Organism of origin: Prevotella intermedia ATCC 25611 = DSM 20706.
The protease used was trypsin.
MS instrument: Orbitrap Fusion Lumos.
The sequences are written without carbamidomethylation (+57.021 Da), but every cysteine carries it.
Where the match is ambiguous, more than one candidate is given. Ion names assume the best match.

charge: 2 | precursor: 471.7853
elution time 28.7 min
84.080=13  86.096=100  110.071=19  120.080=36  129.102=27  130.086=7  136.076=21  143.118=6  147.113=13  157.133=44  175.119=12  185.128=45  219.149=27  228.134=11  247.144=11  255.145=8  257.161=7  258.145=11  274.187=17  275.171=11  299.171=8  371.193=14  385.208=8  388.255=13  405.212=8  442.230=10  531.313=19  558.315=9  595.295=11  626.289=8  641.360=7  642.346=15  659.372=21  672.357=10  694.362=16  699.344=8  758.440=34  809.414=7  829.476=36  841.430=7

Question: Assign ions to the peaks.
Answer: 147.113 is y1; 275.171 is y2; 388.255 is y3; 531.313 is y4; 659.372 is y5; 758.440 is y6; 829.476 is y7; 185.128 is b2; 129.102 is y1-H2O; 130.086 is y1-NH3; 257.161 is y2-H2O; 258.145 is y2-NH3; 641.360 is y5-H2O; 642.346 is y5-NH3; 157.133 is a2; 228.134 is internal VQ; 299.171 is internal AVQ; 371.193 is internal VQE[+14.0157]; 385.208 is internal QE[+14.0157]L; 442.230 is internal AVQE[+14.0157]; 84.080 is imm. K-NH3; 86.096 is imm. L/I

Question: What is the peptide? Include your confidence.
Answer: IAVQE[+14.0157]LQK [highly likely, 90%]

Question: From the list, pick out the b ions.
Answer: b2.

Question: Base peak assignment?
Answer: That peak, m/z 86.096, is imm. L/I: the immonium ion of leucine or isoleucine.

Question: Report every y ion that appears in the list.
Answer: y1, y2, y3, y4, y5, y6 and y7.